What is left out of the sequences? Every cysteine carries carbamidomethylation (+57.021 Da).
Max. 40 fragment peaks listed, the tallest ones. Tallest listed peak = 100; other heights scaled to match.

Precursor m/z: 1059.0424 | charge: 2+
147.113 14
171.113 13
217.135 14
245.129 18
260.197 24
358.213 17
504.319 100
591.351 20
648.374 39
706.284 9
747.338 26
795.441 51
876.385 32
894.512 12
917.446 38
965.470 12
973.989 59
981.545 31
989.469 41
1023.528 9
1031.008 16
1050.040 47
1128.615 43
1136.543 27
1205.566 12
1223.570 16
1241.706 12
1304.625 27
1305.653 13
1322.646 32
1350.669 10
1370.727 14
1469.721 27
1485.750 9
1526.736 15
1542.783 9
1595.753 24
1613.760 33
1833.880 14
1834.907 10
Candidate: AVIGD[-18.0106]HGDEIFSVFGSPFLK
Confidence: high
Chemical formula: C100H145N23O28 | Monoisotopic mass: 2116.0629 Da | Cleavages seen: 16 of 19 | From protein: Carboxylesterase 1D (Ces1d, Q8VCT4) | Position in protein: 461-480 | Species: Mus musculus | Neutral mass: 2116.070 Da | Order not shown by the fragments: G4-H6, P17-F18
Labelled peaks: y1 147.11 | y2 260.20 | y4 504.32 | y5 591.35 | y6 648.37 | y7 795.44 | y8 894.51 | y9 981.55 | y10 1128.62 | y11 1241.71 | y12 1370.73 | y13 1485.75 | y14 1542.78 | y17 1833.88 | y17²⁺ 917.45 | y18²⁺ 973.99 | y19²⁺ 1023.53 | b2 171.11 | b8 747.34 | b9 876.39 | b10 989.47 | b11 1136.54 | b12 1223.57 | b13 1322.65 | b14 1469.72 | b15 1526.74 | b16 1613.76 | y18-NH3²⁺ 965.47 | b12-H2O 1205.57 | b13-H2O 1304.63 | b16-H2O 1595.75 | parent-H2O²⁺ 1050.04 | internal PF-CO 217.14 | internal PF 245.13 | internal PFL 358.21

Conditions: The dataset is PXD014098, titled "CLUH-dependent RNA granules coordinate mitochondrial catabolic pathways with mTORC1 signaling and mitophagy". Sample source (organism): Mus musculus. Proteins extracted in 4% SDS, acetone precipitated, reduced/alkylated, LysC/trypsin digested, SDB-RPS StageTip desalted; Easy nLC 1000 with 50 cm C18 column, 240 min gradient, Q Exactive Plus DDA top10 HCD; MaxQuant LFQ. Sample conditions: material: primary hepatocytes; genotype: liver-specific Cluh knockout. Peptides were generated by digestion with trypsin. The experiment used HCD for fragmentation.